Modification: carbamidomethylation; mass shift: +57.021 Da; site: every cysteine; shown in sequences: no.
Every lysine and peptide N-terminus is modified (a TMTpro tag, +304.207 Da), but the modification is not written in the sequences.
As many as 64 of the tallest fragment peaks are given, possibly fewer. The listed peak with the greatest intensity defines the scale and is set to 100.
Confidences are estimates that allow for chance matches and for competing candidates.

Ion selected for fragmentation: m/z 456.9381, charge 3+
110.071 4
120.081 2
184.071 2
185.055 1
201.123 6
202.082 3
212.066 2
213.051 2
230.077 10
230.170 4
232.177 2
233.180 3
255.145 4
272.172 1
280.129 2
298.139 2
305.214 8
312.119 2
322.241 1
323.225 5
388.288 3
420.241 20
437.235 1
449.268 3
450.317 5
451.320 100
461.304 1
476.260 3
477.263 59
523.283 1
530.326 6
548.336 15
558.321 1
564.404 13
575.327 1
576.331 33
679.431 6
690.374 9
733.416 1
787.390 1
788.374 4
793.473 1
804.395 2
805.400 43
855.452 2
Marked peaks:
* 451.320 = y1 +K
* 564.404 = y2 +I
* 679.431 = y3 +D
* 793.473 = y4 +N
* 420.241 = b1 +D
* 477.263 = b2 +G
* 576.331 = b3 +V
* 690.374 = b4 +N
* 805.400 = b5 +D
* 558.321 = b3-H2O
* 787.390 = b5-H2O
* 788.374 = b5-NH3
* 449.268 = a2
* 548.336 = a3
* 202.082 = internal ND-CO
* 230.077 = internal ND
* 305.214 = tag ion
Proposed peptide: DGVNDIK, 0.99
Formula: C47[13C]14H103N11[15N]4O19
Monoisotopic mass: 1367.7906 Da
Error: +1.4 ppm
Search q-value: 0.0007
Protein: cAMP-dependent protein kinase catalytic subunit beta (Prkacb, Q05759)
Neutral mass: 1367.792 Da

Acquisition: Species of origin: Rattus norvegicus. Proteins were cut into peptides with trypsin. Instrument | Q Exactive HF.